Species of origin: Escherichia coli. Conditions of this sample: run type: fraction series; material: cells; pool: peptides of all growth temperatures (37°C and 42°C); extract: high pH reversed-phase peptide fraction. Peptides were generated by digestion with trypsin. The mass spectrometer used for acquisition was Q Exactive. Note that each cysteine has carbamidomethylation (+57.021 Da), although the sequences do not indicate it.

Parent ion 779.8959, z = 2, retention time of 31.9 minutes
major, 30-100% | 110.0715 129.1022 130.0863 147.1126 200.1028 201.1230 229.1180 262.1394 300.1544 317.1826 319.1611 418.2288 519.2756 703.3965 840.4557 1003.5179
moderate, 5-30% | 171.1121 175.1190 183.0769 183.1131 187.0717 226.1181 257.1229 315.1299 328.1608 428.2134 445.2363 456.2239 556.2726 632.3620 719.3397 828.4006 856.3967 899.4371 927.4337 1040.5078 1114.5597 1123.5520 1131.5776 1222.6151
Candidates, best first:
* LDAQQYHALTVGDK, probability 99%
PTMs: none
Molecular formula: C68H107N19O23
Calculated mass: 1557.7787 Da
Error: -0.9 ppm
Matched intensity: 91%
Backbone bonds with an ion: 12 of 13
Source protein: Uncharacterized protein YhhM (yhhM, P37615)
Neutral mass: 1557.777 Da
Order taken from the database: L1-D2
Ions assigned: H immonium = 110.0715, y1-H2O+ = 129.1022, y1-NH3+ = 130.0863, y1+ = 147.1126, int DA = 187.0717, int AQ = 200.1028, a2+ = 201.1230, b2+ = 229.1180, int QQ = 257.1229, y2+ = 262.1394, b3+ = 300.1544, int DAQ = 315.1299, y3+ = 319.1611, int AQQ = 328.1608, y4+ = 418.2288, b4+ = 428.2134, y5+ = 519.2756, b5+ = 556.2726, y6+ = 632.3620, y7+ = 703.3965, b6+ = 719.3397, a7+ = 828.4006, y8+ = 840.4557, b7+ = 856.3967, a8+ = 899.4371, b8+ = 927.4337, y9+ = 1003.5179, b9+ = 1040.5078, y10-NH3+ = 1114.5597, b10-H2O+ = 1123.5520, y10+ = 1131.5776, b11-H2O+ = 1222.6151